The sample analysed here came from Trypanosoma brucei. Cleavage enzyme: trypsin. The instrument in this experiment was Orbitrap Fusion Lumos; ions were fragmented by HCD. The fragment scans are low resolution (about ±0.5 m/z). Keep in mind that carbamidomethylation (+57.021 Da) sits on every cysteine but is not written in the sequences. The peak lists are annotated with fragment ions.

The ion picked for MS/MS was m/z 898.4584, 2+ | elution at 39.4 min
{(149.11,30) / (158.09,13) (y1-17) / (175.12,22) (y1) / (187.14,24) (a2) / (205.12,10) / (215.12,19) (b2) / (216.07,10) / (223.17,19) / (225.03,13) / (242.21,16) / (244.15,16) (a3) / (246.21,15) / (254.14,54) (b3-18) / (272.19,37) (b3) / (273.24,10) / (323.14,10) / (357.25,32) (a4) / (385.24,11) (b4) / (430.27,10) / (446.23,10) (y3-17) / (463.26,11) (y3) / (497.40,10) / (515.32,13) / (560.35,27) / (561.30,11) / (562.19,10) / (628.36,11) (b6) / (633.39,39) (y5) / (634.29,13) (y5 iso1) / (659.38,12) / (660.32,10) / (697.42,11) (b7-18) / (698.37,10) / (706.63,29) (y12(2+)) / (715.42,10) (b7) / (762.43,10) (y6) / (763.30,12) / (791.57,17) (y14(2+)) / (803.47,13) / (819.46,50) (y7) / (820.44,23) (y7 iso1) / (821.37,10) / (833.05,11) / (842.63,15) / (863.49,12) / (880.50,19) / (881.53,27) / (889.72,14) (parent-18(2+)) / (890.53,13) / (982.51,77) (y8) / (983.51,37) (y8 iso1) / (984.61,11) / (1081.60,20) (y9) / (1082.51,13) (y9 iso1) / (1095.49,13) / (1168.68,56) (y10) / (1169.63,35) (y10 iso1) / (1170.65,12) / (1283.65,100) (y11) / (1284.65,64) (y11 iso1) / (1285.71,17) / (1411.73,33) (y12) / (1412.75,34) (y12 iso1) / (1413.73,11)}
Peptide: ITGLKDSVYGEGLQCR
Match probability: 99%
Other possibilities: n/a
Modifications: only the fixed ones | Molecular formula: C76H126N22O26S | Calculated mass: 1794.8934 Da | Error: +4.9 ppm | Intensity explained: 68% | Bond coverage: 12 of 15 | Protein: Prohibitin (Tb08.4A8.510, Q57UX1) | Protein positions: 39-54 | Taxon: Trypanosoma brucei | Neutral mass: 1794.902 Da | Order not shown by the fragments: I1-T2, G12-L13, Q14-C15